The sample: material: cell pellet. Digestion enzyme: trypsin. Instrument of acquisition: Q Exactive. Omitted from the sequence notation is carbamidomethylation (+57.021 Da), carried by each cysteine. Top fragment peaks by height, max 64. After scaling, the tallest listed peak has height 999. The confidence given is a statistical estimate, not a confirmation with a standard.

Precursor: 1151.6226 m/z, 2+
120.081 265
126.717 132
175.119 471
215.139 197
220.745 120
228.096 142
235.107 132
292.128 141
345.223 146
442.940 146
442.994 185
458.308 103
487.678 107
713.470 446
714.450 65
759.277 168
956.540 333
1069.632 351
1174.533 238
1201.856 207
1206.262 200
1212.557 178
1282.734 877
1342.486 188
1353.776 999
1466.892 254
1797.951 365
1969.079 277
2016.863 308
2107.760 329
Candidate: ITSGFSGADLANVINEAALLAVR
Reliability: high
Also possible: none found
PTMs: none; Error: -1.0 ppm; Share of listed intensity explained: 58%; Bonds covered: 10 of 22; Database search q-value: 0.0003; Precursor neutral mass: 2301.231 Da
Interpreted peaks:
120.081 265 immonium F
126.717 132 none
175.119 471 y1
215.139 197 b2
220.745 120 none
228.096 142 none
235.107 132 internal FS
292.128 141 internal SGF
345.223 146 y3
442.940 146 none
442.994 185 none
458.308 103 y4
487.678 107 none
713.470 446 y7
714.450 65 none
759.277 168 none
956.540 333 y9
1069.632 351 y10
1174.533 238 none
1201.856 207 none
1206.262 200 none
1212.557 178 none
1282.734 877 y12
1342.486 188 none
1353.776 999 y13
1466.892 254 y14
1797.951 365 none
1969.079 277 none
2016.863 308 none
2107.760 329 none